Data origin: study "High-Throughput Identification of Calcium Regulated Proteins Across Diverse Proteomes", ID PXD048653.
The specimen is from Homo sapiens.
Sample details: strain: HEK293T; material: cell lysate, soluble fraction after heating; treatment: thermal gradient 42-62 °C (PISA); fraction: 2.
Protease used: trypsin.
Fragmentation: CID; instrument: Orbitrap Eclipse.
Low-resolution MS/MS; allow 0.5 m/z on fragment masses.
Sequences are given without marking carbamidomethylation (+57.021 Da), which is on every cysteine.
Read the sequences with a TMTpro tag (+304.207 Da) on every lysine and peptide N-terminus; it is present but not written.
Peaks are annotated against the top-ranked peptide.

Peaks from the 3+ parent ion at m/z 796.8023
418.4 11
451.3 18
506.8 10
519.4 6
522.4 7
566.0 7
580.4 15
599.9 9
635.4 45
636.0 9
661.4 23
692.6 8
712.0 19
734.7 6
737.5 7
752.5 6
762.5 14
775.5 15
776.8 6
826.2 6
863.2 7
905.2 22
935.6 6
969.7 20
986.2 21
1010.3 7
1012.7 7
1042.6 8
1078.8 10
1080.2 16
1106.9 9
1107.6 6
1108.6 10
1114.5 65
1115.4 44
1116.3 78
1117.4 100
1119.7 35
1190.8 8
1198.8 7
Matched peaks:
635.4	y5^2
1119.7	b8
905.2	b11^2
986.2	y12^2
969.7	b12^2
451.3	y1
580.4	y2
762.5	b5
418.4	b1
506.8	y3^2
1190.8	b9
1198.8	y4
1012.7	y3
935.6	y11^2
519.4	b2
Hits:
- LTGSVLEDAWKEK - very strong, 99%
Modifications: only the fixed ones
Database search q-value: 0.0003
From protein: Polyadenylate-binding protein-interacting protein 1 (PAIP1, Q9H074)
Species: Homo sapiens